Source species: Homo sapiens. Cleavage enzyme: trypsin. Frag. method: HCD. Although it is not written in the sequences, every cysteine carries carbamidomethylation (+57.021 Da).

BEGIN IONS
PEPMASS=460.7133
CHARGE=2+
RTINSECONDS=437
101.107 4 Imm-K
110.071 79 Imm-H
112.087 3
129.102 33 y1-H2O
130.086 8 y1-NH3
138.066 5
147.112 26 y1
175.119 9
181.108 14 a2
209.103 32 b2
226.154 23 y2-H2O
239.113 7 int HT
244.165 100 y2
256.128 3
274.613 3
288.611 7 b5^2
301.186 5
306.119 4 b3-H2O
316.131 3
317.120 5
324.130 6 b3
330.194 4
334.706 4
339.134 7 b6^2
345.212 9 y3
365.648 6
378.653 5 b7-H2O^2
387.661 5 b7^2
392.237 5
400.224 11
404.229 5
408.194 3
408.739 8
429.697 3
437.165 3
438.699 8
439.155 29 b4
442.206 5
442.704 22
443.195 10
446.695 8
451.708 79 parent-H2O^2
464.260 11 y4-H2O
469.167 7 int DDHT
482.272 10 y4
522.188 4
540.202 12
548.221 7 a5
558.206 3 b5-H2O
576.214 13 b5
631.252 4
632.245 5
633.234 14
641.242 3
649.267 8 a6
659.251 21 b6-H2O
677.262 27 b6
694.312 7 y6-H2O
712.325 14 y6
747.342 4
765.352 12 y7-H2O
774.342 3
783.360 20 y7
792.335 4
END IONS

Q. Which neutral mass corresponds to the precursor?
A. It comes to 919.412 Da, via (m/z − 1.00728) × 2.

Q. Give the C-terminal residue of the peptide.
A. Lysine, symbol K.

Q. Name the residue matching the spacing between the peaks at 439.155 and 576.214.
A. Measured gap 137.059 versus residue mass 137.059: a match to histidine (H).

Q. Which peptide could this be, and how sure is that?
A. HADDHTPK (0.99)

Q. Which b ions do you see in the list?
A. b2, b3, b4, b5, b6 and b7.

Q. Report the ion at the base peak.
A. For m/z 244.165, the assignment is y2: the last 2 residues (PK), charge 1+.

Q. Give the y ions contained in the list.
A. y1, y2, y3, y4, y6 and y7.